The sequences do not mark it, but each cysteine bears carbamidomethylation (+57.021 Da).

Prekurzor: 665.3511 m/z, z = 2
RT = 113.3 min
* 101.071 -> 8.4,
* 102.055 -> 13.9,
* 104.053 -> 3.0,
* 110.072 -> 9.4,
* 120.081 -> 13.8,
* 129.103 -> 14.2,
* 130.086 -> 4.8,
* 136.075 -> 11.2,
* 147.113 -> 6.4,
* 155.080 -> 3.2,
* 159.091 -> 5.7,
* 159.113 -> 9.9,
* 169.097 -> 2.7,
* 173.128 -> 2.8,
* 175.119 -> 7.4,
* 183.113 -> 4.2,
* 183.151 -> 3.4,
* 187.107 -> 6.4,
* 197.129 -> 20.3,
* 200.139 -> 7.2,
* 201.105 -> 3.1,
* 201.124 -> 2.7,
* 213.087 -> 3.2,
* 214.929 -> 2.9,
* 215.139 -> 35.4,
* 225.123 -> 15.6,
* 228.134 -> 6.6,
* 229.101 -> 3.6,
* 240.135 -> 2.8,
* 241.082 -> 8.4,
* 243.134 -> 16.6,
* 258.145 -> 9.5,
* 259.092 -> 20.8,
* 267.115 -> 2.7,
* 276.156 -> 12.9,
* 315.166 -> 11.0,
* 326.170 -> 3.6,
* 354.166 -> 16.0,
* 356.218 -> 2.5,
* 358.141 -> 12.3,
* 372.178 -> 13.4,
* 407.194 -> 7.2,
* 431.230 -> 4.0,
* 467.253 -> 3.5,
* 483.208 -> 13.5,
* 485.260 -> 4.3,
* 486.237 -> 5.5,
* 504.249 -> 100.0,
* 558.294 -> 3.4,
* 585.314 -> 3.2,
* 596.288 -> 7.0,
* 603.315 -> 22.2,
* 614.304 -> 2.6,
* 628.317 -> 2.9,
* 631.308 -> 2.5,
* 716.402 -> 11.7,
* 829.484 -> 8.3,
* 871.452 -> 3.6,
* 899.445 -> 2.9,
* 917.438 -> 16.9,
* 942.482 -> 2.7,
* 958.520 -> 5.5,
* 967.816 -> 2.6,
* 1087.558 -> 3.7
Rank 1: ELEELLVPMEK (confident, 99%)
Calculated monoisotopic mass: 1328.6898 Da
Mass error: -1.6 ppm
Backbone bonds with an ion: 9 of 10
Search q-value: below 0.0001
Protein match: Nucleoporin NSP1-like C-terminal domain-containing protein (DPMN_006150, A0A9D4MQY5)
Measured neutral mass: 1328.688 Da
What each peak is: 147.113 y1, 276.156 y2, 407.194 y3, 504.249 y4, 603.315 y5, 716.402 y6, 829.484 y7, 958.520 y8, 1087.558 y9, 243.134 b2, 372.178 b3, 614.304 b5, 129.103 y1-H2O, 130.086 y1-NH3, 258.145 y2-H2O, 486.237 y4-H2O, 585.314 y5-H2O, 225.123 b2-H2O, 354.166 b3-H2O, 483.208 b4-H2O, 596.288 b5-H2O, 102.055 a1, 215.139 a2, 197.129 internal VP, 201.105 internal PM-CO, 229.101 internal PM, 241.082 internal EE-H2O, 259.092 internal EE, 356.218 internal ELL, 358.141 internal PME, 485.260 internal LEEL, 104.053 imm M

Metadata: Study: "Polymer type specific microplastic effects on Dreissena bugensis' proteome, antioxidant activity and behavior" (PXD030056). The sample was sourced from Dreissena rostriformis bugensis. Conditions of this sample: material: digestive gland. Digestion protease: trypsin. MS used: Q Exactive HF-X.